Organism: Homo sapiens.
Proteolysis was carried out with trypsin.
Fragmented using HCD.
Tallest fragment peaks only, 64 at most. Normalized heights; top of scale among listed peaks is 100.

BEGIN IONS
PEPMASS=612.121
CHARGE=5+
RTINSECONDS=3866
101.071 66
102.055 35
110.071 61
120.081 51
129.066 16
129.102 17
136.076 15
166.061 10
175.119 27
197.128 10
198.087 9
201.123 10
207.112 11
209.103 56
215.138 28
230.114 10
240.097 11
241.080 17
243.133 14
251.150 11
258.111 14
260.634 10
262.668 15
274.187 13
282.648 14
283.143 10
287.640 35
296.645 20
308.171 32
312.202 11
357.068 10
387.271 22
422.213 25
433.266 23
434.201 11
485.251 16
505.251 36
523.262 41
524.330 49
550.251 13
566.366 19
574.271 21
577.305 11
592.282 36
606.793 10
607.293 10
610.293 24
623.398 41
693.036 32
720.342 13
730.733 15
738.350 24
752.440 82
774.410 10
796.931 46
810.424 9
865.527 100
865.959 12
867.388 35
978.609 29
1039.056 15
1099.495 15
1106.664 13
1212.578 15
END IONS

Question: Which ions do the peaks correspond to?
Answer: 175.119 y1; 274.187 y2; 387.271 y3; 524.330 y4; 262.668 y4++; 623.398 y5; 312.202 y5++; 752.440 y6; 865.527 y7; 433.266 y7++; 978.609 y8; 1106.664 y9; 796.931 y13++; 577.305 y14+++; 1039.056 y17++; 693.036 y17+++; 730.733 y18+++; 209.103 b2; 308.171 b3; 422.213 b4; 523.262 b5; 610.293 b6; 738.350 b7; 867.388 b8; 434.201 b8++; 505.251 b5-H2O; 592.282 b6-H2O; 296.645 b6-H2O++; 720.342 b7-H2O; 201.123 int. LS; 215.138 int. EL-CO; 230.114 int. TQ; 243.133 int. EL; 251.150 int. LH; 485.251 int. SFLH; 101.071 imm Q; 102.055 imm E; 110.071 imm H; 120.081 imm F

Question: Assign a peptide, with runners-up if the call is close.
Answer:
* AHVNTSQELSFLHPC[Carbamidomethyl]TQQILEVHLVR | 99%

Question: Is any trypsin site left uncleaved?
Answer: There are none.

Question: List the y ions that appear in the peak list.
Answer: y1, y2, y3, y4, y5, y6, y7, y8, y9, y13, y14, y17 and y18.